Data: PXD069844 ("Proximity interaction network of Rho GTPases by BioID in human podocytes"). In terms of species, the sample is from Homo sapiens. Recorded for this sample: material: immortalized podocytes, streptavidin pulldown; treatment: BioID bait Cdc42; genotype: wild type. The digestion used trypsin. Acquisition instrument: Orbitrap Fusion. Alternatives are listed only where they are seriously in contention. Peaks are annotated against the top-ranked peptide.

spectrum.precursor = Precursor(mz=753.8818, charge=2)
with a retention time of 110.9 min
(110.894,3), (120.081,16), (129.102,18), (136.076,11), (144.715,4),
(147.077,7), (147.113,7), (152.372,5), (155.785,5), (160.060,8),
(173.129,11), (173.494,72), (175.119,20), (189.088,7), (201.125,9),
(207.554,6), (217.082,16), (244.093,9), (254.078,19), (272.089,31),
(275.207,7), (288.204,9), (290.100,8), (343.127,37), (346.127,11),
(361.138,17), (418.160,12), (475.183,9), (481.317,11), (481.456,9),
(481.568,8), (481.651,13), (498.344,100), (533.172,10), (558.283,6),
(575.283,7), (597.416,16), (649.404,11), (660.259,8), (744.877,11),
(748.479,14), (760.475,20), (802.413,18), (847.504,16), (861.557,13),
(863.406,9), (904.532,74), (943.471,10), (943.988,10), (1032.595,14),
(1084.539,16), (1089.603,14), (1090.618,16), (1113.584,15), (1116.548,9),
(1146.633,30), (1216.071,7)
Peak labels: y1 +R 175.119 | y2 +L 288.204 | y4 +PL 498.344 | y5 +V 597.416 | y6 +Y 760.475 | y7 +S 847.504 | y8 +G 904.532 | y9 +Q 1032.595 | y10 +G 1089.603 | y11 +G 1146.633 | b3 +[+27.9949]-SSS 290.100 | b4 +A 361.138 | b5 +G 418.160 | b6 +G 475.183 | b8 +QG 660.259 | y4-NH3 481.317 | b3-H2O 272.089 | b4-H2O 343.127 | parent-H2O++ 744.877 | Y immonium 136.076
Rank 1: [+27.9949]-SSSAGGQGSYVPLLR [fairly high]
Modifications: formylation on the N-terminus
Precursor error: +1.1 ppm
Share of listed intensity explained: 51%
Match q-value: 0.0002
Taxon: Homo sapiens
Neutral mass: 1505.749 Da